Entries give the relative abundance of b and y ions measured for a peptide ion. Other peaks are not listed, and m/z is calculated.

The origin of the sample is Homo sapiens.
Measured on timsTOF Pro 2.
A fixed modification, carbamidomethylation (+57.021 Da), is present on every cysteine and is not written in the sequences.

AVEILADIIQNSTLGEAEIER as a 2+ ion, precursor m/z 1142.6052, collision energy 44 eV
BEGIN PEAKS
* 304.162 = 100 [y(2)]
* 413.239 = 38 [b(4)]
* 417.246 = 50 [y(3)]
* 526.324 = 21 [b(5)]
* 546.288 = 51 [y(4)]
* 597.361 = 33 [b(6)]
* 617.325 = 41 [y(5)]
* 712.388 = 34 [b(7)]
* 746.368 = 25 [y(6)]
* 803.389 = 38 [y(7)]
* 825.472 = 15 [b(8)]
* 916.473 = 41 [y(8)]
* 938.556 = 40 [b(9)]
* 1017.521 = 16 [y(9)]
* 1066.614 = 15 [b(10)]
* 1180.657 = 26 [b(11)]
* 1218.596 = 28 [y(11)]
* 1459.739 = 33 [y(13)]
* 1572.823 = 46 [y(14)]
* 1687.850 = 7 [y(15)]
END PEAKS

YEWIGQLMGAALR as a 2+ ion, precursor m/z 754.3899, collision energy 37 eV
BEGIN PEAKS
* 293.113 = 55 [b(2)]
* 430.277 = 24 [y(4)]
* 479.193 = 60 [b(3)]
* 487.299 = 52 [y(5)]
* 592.277 = 33 [b(4)]
* 618.339 = 32 [y(6)]
* 649.298 = 48 [b(5)]
* 731.423 = 11 [y(7)]
* 777.357 = 30 [b(6)]
* 859.482 = 100 [y(8)]
* 890.441 = 21 [b(7)]
* 916.503 = 94 [y(9)]
* 1021.481 = 40 [b(8)]
* 1029.587 = 43 [y(10)]
* 1215.667 = 14 [y(11)]
* 1344.709 = 12 [y(12)]
END PEAKS

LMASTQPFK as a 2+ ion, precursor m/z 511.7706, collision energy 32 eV
BEGIN PEAKS
* 245.132 = 50 [b(2)]
* 294.181 = 35 [y(2)]
* 391.234 = 49 [y(3)]
* 620.340 = 38 [y(5)]
* 632.307 = 29 [b(6)]
* 707.372 = 45 [y(6)]
* 778.409 = 100 [y(7)]
* 876.428 = 22 [b(8)]
* 909.450 = 44 [y(8)]
END PEAKS

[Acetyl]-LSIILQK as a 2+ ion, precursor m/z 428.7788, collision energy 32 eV
BEGIN PEAKS
* 243.134 = 54 [b(2)]
* 275.171 = 72 [y(2)]
* 356.218 = 100 [b(3)]
* 388.255 = 90 [y(3)]
* 469.302 = 57 [b(4)]
* 501.340 = 34 [y(4)]
* 614.424 = 56 [y(5)]
END PEAKS

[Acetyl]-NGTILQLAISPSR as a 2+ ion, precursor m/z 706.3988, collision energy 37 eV
BEGIN PEAKS
* 315.130 = 100 [b(3)]
* 428.214 = 70 [b(4)]
* 966.562 = 51 [b(9)]
* 984.584 = 61 [y(9)]
* 1097.668 = 32 [y(10)]
* 1150.647 = 94 [b(11)]
END PEAKS

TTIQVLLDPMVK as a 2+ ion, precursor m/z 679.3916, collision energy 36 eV
BEGIN PEAKS
* 474.274 = 100 [y(4)]
* 589.301 = 54 [y(5)]
* 656.398 = 80 [b(6)]
* 769.482 = 68 [b(7)]
* 815.470 = 91 [y(7)]
* 884.509 = 32 [b(8)]
* 914.538 = 11 [y(8)]
* 1042.597 = 81 [y(9)]
* 1155.681 = 52 [y(10)]
END PEAKS

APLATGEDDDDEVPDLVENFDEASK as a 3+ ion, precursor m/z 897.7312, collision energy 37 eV
BEGIN PEAKS
* 234.145 = 27 [y(2)]
* 305.182 = 21 [y(3)]
* 353.218 = 23 [b(4)]
* 434.225 = 17 [y(4)]
* 519.741 = 41 [y(9)^2+]
* 549.251 = 21 [y(5)]
* 640.330 = 23 [b(7)]
* 682.322 = 100 [y(12)^2+]
* 696.320 = 10 [y(6)]
* 731.857 = 4 [y(13)^2+]
* 755.357 = 9 [b(8)]
* 810.363 = 59 [y(7)]
* 870.384 = 19 [b(9)]
* 939.405 = 73 [y(8)]
* 985.411 = 17 [b(10)]
* 1038.474 = 39 [y(9)]
* 1100.438 = 32 [b(11)]
* 1119.464 = 9 [y(20)^2+]
* 1151.558 = 32 [y(10)]
* 1205.506 = 10 [y(22)^2+]
* 1229.480 = 33 [b(12)]
* 1262.048 = 29 [y(23)^2+]
* 1266.585 = 19 [y(11)]
* 1310.575 = 10 [y(24)^2+]
* 1328.549 = 44 [b(13)]
* 1363.638 = 65 [y(12)]
* 1540.629 = 12 [b(15)]
* 1653.713 = 14 [b(16)]
END PEAKS

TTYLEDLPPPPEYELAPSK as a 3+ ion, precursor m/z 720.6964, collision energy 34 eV
BEGIN PEAKS
* 234.145 = 43 [y(2)]
* 331.198 = 37 [y(3)]
* 366.166 = 34 [b(3)]
* 479.250 = 12 [b(4)]
* 515.319 = 13 [y(5)]
* 565.790 = 100 [y(10)^2+]
* 608.293 = 26 [b(5)]
* 614.316 = 51 [y(11)^2+]
* 644.361 = 30 [y(6)]
* 662.843 = 54 [y(12)^2+]
* 723.320 = 30 [b(6)]
* 807.425 = 20 [y(7)]
* 836.404 = 45 [b(7)]
* 897.962 = 33 [y(16)^2+]
* 933.456 = 26 [b(8)]
* 1033.520 = 71 [y(9)]
* 1130.573 = 39 [y(10)]
* 1227.626 = 17 [y(11)]
* 1645.763 = 28 [b(14)]
END PEAKS

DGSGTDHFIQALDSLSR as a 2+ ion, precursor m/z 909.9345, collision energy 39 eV
BEGIN PEAKS
* 462.267 = 100 [y(4)]
* 577.294 = 62 [y(5)]
* 670.243 = 45 [b(7)]
* 761.415 = 47 [y(7)]
* 817.311 = 44 [b(8)]
* 889.474 = 82 [y(8)]
* 930.395 = 88 [b(9)]
* 1002.558 = 50 [y(9)]
* 1129.491 = 65 [b(11)]
* 1149.626 = 49 [y(10)]
* 1242.575 = 44 [b(12)]
* 1286.685 = 41 [y(11)]
* 1357.602 = 10 [b(13)]
END PEAKS